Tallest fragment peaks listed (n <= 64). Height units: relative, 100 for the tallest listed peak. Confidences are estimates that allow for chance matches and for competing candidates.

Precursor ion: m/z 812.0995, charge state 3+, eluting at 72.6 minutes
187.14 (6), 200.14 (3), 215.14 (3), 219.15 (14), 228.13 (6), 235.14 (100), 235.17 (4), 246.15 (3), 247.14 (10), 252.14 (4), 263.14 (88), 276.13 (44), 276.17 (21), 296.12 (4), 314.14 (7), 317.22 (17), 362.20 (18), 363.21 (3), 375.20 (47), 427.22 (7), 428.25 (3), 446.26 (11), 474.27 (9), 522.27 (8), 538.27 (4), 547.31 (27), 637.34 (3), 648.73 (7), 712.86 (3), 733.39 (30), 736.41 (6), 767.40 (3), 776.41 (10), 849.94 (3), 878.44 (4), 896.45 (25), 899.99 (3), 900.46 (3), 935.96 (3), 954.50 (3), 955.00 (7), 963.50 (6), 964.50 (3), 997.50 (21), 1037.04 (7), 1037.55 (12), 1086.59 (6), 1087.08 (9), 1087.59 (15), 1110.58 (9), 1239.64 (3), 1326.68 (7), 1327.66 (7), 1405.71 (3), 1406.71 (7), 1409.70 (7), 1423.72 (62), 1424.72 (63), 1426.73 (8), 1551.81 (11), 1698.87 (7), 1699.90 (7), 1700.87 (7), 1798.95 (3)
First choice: no reliable match
Measured neutral mass: 2433.277 Da

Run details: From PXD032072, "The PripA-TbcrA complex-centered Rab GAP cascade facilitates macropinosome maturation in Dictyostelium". In terms of species, the sample is from Dictyostelium discoideum. The study identifies the PripA-TbcrA complex acting as a Rab GAP cascade during macropinosome maturation in Dictyostelium. Proteins bound to PripA-GFP were pulled down with anti-GFP beads, separated by SDS-PAGE, and each lane was cut into three slices for LC-MS/MS. enzyme=trypsin. Measured on Q Exactive (HCD).